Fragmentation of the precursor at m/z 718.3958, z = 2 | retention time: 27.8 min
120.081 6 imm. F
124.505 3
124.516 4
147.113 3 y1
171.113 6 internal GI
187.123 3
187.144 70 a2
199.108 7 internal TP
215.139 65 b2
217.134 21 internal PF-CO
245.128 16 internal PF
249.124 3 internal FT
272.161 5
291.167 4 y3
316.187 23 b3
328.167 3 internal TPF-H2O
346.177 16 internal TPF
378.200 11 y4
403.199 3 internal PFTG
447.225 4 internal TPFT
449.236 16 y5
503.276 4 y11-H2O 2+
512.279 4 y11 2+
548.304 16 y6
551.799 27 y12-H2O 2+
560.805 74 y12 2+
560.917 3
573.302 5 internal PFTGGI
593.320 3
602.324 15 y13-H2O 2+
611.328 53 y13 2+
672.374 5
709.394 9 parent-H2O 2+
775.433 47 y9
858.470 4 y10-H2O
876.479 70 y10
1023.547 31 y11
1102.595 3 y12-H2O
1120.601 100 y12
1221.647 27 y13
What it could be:
1. TITPFTGGIVASGSK: 0.99
Modified residues: none
Calculated mass: 1434.7718 Da
Backbone bonds with an ion: 10 of 14
From protein: Formylmethanofuran--tetrahydromethanopterin formyltransferase (ftr, Q6LWU5)
Precursor neutral mass: 1434.777 Da

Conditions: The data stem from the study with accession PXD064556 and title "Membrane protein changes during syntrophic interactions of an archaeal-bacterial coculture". The study covers Nitratidesulfovibrio vulgaris str. Hildenborough and Methanococcus maripaludis S2. Recorded for this sample: treatment: monoculture; material: whole cells; medium: CCMA medium, anaerobic, 37 °C; time: stationary phase. Proteins were subjected to digestion with trypsin. Tandem mass spectra were obtained on Orbitrap Exploris 480 by means of HCD fragmentation.